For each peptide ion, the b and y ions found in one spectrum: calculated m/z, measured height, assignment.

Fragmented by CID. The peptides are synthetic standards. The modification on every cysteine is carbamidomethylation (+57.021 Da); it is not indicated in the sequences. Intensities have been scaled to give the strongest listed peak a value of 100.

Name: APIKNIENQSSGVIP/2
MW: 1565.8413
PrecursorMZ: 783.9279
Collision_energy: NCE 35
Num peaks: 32
229.15 2 y2
282.18 4 b3
328.22 1 y3
385.24 1 y4
410.28 2 b4
472.28 2 y5
504.78 1 b9²⁺
524.32 1 b5
559.31 1 y6
591.81 1 b11²⁺
620.32 2 b12²⁺
637.40 7 b6
643.34 1 y12²⁺
669.85 23 b13²⁺
687.37 2 y7
699.88 5 y13²⁺
726.40 100 b14²⁺
748.41 6 y14²⁺
766.45 29 b7
801.41 1 y8
880.49 7 b8
930.45 1 y9
1008.55 5 b9
1043.54 1 y10
1095.58 3 b10
1157.58 1 y11
1182.61 1 b11
1239.63 1 b12
1285.67 1 y12
1338.70 12 b13
1398.76 1 y13
1451.79 3 b14

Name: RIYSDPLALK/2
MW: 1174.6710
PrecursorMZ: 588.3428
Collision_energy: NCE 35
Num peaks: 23
260.20 3 y2
270.19 1 b2
318.16 1 b5²⁺
331.23 4 y3
366.69 3 b6²⁺
372.22 1 y7²⁺
423.23 2 b7²⁺
433.26 1 b3
444.32 1 y4
458.75 4 b8²⁺
510.29 1 y9²⁺
515.29 1 b9²⁺
520.29 1 b4
541.37 90 y5
635.31 100 b5
656.40 1 y6
732.37 3 b6
743.43 1 y7
845.45 4 b7
906.49 1 y8
916.49 15 b8
1019.58 1 y9
1029.57 10 b9

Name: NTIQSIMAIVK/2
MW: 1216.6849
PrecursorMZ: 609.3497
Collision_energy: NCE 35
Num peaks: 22
216.10 18 b2
246.18 12 y2
281.18 1 y5²⁺
329.18 27 b3
359.27 7 y3
381.23 1 y7²⁺
430.30 16 y4
445.26 2 y8²⁺
457.24 9 b4
501.80 28 y9²⁺
544.27 7 b5
552.33 8 y10²⁺
561.34 23 y5
657.36 3 b6
674.43 13 y6
761.46 46 y7
788.40 9 b7
859.43 4 b8
889.52 100 y8
972.52 10 b9
1002.60 45 y9
1071.59 7 b10

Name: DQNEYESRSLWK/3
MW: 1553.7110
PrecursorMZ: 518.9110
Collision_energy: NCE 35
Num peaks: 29
147.11 1 y1
167.10 1 y2²⁺
223.64 1 y3²⁺
244.09 13 b2
267.16 1 y4²⁺
333.19 3 y2
345.21 2 y5²⁺
358.14 2 b3
388.72 17 y6²⁺
446.28 3 y3
453.25 18 y7²⁺
487.18 11 b4
511.71 1 b8²⁺
533.31 4 y4
534.78 18 y8²⁺
599.30 28 y9²⁺
611.77 1 b10²⁺
650.24 1 b5
656.32 100 y10²⁺
689.41 1 y5
720.35 1 y11²⁺
776.44 1 y6
779.28 1 b6
866.32 1 b7
905.48 1 y7
1022.42 1 b8
1068.55 1 y8
1109.45 1 b9
1222.53 1 b10

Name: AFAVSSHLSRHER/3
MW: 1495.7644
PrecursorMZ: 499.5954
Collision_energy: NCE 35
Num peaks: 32
175.12 1 y1
219.11 10 b2
221.11 1 y3²⁺
290.15 8 b3
299.16 1 y4²⁺
304.16 1 y2
342.68 1 y5²⁺
350.67 1 b7²⁺
389.22 2 b4
399.22 2 y6²⁺
407.22 3 b8²⁺
441.22 1 y3
450.73 1 b9²⁺
467.75 8 y7²⁺
476.25 10 b5
511.27 5 y8²⁺
528.78 1 b10²⁺
554.78 20 y9²⁺
563.28 1 b6
597.31 1 b11²⁺
597.32 1 y4
639.84 100 y11²⁺
661.83 3 b12²⁺
684.35 1 y5
700.34 1 b7
713.37 3 y12²⁺
797.44 1 y6
813.43 1 b8
900.46 1 b9
934.50 1 y7
1056.56 1 b10
1108.56 1 y9

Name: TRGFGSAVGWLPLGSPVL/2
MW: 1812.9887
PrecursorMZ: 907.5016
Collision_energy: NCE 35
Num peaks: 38
258.16 1 b2
315.18 1 b3
328.22 11 y3
415.26 3 y4
417.22 1 b9²⁺
462.25 2 b4
472.28 3 y5
510.26 1 b10²⁺
519.27 1 b5
585.36 1 y6
606.30 2 b6
615.32 2 b12²⁺
677.34 7 b7
682.41 83 y7
700.38 1 b14²⁺
743.89 8 b15²⁺
776.40 34 b8
792.42 9 b16²⁺
795.50 39 y8
833.43 17 b9
841.95 26 b17²⁺
856.98 2 y17²⁺
981.58 4 y9
1019.51 44 b10
1038.60 13 y10
1132.59 100 b11
1137.67 5 y11
1208.70 2 y12
1229.64 1 b12
1295.74 1 y13
1342.73 15 b13
1352.76 3 y14
1399.75 7 b14
1486.78 27 b15
1499.83 1 y15
1556.85 1 y16
1583.83 1 b16
1682.90 1 b17

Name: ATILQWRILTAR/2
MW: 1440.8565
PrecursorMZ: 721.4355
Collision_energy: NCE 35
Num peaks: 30
246.16 6 y2
286.18 9 b3
347.20 19 y3
365.24 1 y6²⁺
399.26 14 b4
435.25 4 b7²⁺
458.28 7 y7²⁺
460.29 25 y4
491.80 5 b8²⁺
522.31 13 y8²⁺
527.32 9 b5
548.34 5 b9²⁺
573.37 46 y5
578.85 16 y9²⁺
598.86 7 b10²⁺
634.38 3 b11²⁺
635.39 16 y10²⁺
685.92 22 y11²⁺
713.40 100 b6
729.47 2 y6
869.50 31 b7
915.55 8 y7
982.58 17 b8
1043.61 6 y8
1095.67 37 b9
1156.69 2 y9
1196.71 15 b10
1267.75 56 b11
1269.78 12 y10
1370.83 1 y11

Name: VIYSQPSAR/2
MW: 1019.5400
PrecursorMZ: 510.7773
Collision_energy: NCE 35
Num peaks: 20
175.12 1 y1
213.16 22 b2
215.62 1 y4²⁺
246.16 1 y2
279.65 1 y5²⁺
323.17 1 y6²⁺
333.19 1 y3
376.22 10 b3
404.70 34 y7²⁺
430.24 76 y4
461.24 4 y8²⁺
463.26 7 b4
558.30 13 y5
591.31 39 b5
645.33 25 y6
688.37 1 b6
775.40 1 b7
808.39 100 y7
846.44 1 b8
921.48 1 y8

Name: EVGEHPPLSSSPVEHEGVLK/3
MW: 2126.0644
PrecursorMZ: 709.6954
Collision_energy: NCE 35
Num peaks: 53
229.12 1 b2
260.20 3 y2
273.17 1 y5²⁺
286.14 1 b3
325.15 1 b6²⁺
341.70 4 y6²⁺
359.27 1 y3
373.68 1 b7²⁺
406.22 2 y7²⁺
415.18 2 b4
416.29 6 y4
430.22 1 b8²⁺
455.75 3 y8²⁺
473.74 1 b9²⁺
504.28 48 y9²⁺
517.25 1 b10²⁺
545.33 6 y5
547.80 11 y10²⁺
552.24 14 b5
560.77 1 b11²⁺
591.31 8 y11²⁺
609.29 3 b12²⁺
634.83 7 y12²⁺
649.29 2 b6
658.83 3 b13²⁺
682.39 19 y6
691.37 2 y13²⁺
746.35 1 b7
788.42 100 y15²⁺
791.88 3 b15²⁺
811.43 20 y7
856.95 16 y16²⁺
859.43 3 b8
884.91 1 b17²⁺
910.50 12 y8
921.47 1 y17²⁺
934.44 14 b18²⁺
946.46 3 b9
949.98 20 y18²⁺
990.99 10 b19²⁺
999.52 2 y19²⁺
1007.55 33 y9
1033.49 3 b10
1094.58 3 y10
1120.53 9 b11
1181.62 1 y11
1217.58 1 b12
1268.65 1 y12
1316.65 2 b13
1381.73 1 y13
1445.69 1 b14
1478.78 1 y14
1575.84 1 y15

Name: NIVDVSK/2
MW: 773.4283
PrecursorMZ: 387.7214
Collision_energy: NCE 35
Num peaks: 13
147.11 1 y1
228.13 31 b2
234.14 1 y2
274.16 1 y5²⁺
327.20 2 b3
330.70 2 y6²⁺
333.21 1 y3
442.23 1 b4
448.24 5 y4
541.30 1 b5
547.31 100 y5
628.33 1 b6
660.39 1 y6